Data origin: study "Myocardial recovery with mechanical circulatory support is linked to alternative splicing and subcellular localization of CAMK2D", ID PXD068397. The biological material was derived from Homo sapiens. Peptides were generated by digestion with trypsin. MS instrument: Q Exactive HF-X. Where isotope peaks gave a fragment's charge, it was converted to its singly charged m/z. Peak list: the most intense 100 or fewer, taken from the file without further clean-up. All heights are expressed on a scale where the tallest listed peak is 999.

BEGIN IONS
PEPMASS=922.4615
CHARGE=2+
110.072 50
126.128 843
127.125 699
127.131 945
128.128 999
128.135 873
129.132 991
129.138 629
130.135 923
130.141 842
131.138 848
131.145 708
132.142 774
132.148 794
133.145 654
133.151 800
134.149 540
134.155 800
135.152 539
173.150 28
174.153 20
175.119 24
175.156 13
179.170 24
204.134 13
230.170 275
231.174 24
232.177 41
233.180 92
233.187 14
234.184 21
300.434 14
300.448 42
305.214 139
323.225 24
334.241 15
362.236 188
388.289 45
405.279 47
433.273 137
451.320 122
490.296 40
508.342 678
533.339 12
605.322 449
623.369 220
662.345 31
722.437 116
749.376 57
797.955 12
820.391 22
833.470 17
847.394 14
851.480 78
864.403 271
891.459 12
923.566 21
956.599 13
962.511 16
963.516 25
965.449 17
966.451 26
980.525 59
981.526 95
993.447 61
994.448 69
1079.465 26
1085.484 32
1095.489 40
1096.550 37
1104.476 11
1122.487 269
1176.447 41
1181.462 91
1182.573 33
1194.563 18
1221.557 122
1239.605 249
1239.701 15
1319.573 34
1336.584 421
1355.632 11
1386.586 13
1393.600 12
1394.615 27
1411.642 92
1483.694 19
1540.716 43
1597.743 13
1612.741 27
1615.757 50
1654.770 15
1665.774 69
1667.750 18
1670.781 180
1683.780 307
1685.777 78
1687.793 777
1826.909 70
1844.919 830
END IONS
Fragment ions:
128.128,tag reporter
129.132,tag reporter
127.131,tag reporter
130.135,tag reporter
128.135,tag reporter
131.138,tag reporter
126.128,tag reporter
130.141,tag reporter
133.151,tag reporter
134.155,tag reporter
132.148,tag reporter
132.142,tag reporter
131.145,tag reporter
127.125,tag reporter
508.342,y2
133.145,tag reporter
129.138,tag reporter
134.149,tag reporter
135.152,tag reporter
605.322,b4
1336.584,b11
864.403,b7
1122.487,b9
1239.605,y9
623.369,y3
362.236,b1
305.214,whole tag
433.273,b2
451.320,y1
1221.557,b10
722.437,y4
1411.642,y11
851.480,y5
994.448,b8 M+1
993.447,b8
980.525,y6
749.376,b6
405.279,a2
490.296,b3
1182.573,y8
662.345,b5
1394.615,y11-NH3
833.470,y5-H2O
965.449,a8
962.511,y6-H2O
334.241,a1
1393.600,b12
1104.476,b9-H2O
Peptide call: [TMTpro]-GAGDGSDEEVDGK[TMTpro] (prob. 99%)
Elemental formula: C63[13C]14H124N16[15N]4O31
Theoretical neutral mass: 1842.9092 Da
Mass error: -0.4 ppm
Cleavages seen: 12 of 12
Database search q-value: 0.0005
Species: Homo sapiens
Stretches of unproven order: none